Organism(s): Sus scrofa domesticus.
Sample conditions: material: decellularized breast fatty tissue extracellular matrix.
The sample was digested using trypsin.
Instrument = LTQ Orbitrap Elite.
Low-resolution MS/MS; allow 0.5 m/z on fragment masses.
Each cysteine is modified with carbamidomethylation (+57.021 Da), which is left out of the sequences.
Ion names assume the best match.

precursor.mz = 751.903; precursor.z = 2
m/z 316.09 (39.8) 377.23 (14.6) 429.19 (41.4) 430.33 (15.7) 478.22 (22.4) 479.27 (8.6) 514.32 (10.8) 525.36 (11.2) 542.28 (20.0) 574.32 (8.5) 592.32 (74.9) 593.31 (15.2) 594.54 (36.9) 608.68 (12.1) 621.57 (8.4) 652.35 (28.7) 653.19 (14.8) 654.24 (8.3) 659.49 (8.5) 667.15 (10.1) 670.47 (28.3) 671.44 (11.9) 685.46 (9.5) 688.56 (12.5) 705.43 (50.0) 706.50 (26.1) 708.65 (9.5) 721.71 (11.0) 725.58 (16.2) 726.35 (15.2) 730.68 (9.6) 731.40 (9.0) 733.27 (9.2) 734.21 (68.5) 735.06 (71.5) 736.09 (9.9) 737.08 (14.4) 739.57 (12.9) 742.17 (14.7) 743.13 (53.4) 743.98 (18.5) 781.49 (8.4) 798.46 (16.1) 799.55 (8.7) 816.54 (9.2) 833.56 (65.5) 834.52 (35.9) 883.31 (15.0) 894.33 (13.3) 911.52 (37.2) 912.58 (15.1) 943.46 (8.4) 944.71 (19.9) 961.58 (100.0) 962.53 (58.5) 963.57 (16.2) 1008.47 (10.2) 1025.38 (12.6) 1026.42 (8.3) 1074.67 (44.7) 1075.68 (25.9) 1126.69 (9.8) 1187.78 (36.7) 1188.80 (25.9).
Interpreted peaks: b(2) at 316.09, y(3) at 377.23, b(3) at 429.19, b(3) isotope at 430.33, y(4) at 478.22, y(4) isotope at 479.27, a(4) at 514.32, b(4) at 542.28, y(5)-H2O at 574.32, y(5) at 592.32, y(5) isotope at 593.31, y(10)++ at 594.54, b(5)-H2O at 652.35, b(5)-H2O isotope at 653.19, b(5) at 670.47, b(5) isotope at 671.44, y(6) at 705.43, y(6) isotope at 706.50, prec-H2O++ at 743.13, b(6)-NH3 at 781.49, b(6) at 798.46, b(6) isotope at 799.55, y(7) at 833.56, y(7) isotope at 834.52, b(7) at 911.52, b(7) isotope at 912.58, y(8) at 961.58, y(8) isotope at 962.53, b(8)-NH3 at 1008.47, b(8) at 1025.38, b(8) isotope at 1026.42, y(9) at 1074.67, y(9) isotope at 1075.68, b(9) at 1126.69, y(10) at 1187.78, y(10) isotope at 1188.80
Proposed peptides:
#1 WELLQQINTTTR, probability 99%
Modifications: none; Chemical formula: C66H107N19O21; Theoretical neutral mass: 1501.7889 Da; Matched intensity: 70%; Bonds covered: 8 of 11; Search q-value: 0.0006